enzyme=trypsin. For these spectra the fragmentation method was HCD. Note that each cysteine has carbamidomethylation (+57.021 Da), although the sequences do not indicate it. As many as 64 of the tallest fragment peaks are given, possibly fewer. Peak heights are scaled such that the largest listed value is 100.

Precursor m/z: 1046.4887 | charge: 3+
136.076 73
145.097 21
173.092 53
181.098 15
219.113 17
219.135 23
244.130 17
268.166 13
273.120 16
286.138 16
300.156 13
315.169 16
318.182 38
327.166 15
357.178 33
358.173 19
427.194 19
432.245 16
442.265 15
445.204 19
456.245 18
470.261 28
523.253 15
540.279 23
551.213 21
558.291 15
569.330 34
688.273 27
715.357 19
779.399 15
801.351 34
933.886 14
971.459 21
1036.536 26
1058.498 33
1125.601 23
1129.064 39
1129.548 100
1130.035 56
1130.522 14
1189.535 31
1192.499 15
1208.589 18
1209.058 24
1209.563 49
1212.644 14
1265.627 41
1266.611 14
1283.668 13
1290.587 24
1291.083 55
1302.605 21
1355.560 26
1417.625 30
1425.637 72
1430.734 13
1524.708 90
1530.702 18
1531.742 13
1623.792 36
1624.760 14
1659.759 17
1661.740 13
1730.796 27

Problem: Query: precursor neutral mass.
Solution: 3136.444 Da, i.e. (m/z − 1.00728) × 3.

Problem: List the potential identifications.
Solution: TAANSIYCPTQTVAELDLMSGILHCEDK, 99%

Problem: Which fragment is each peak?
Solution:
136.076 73 imm. Y
145.097 21 a2
173.092 53 b2
181.098 15 ?
219.113 17 ?
219.135 23 ?
244.130 17 b3
268.166 13 ?
273.120 16 internal-ANS
286.138 16 ?
300.156 13 internal-VAE
315.169 16 ?
318.182 38 ?
327.166 15 internal-PTQ
357.178 33 ?
358.173 19 b4
427.194 19 b5-H2O
432.245 16 ?
442.265 15 ?
445.204 19 b5
456.245 18 ?
470.261 28 ?
523.253 15 ?
540.279 23 b6-H2O
551.213 21 y4
558.291 15 b6
569.330 34 ?
688.273 27 y5
715.357 19 ?
779.399 15 ?
801.351 34 y6
933.886 14 ?
971.459 21 y8
1036.536 26 ?
1058.498 33 y9
1125.601 23 ?
1129.064 39 y20++
1129.548 100 ?
1130.035 56 ?
1130.522 14 ?
1189.535 31 y10
1192.499 15 ?
1208.589 18 ?
1209.058 24 y21++
1209.563 49 y21++ iso1
1212.644 14 ?
1265.627 41 ?
1266.611 14 ?
1283.668 13 ?
1290.587 24 y22++
1291.083 55 y22++ iso1
1302.605 21 y11
1355.560 26 ?
1417.625 30 y12
1425.637 72 ?
1430.734 13 ?
1524.708 90 ?
1530.702 18 y13
1531.742 13 ?
1623.792 36 ?
1624.760 14 ?
1659.759 17 y14
1661.740 13 ?
1730.796 27 y15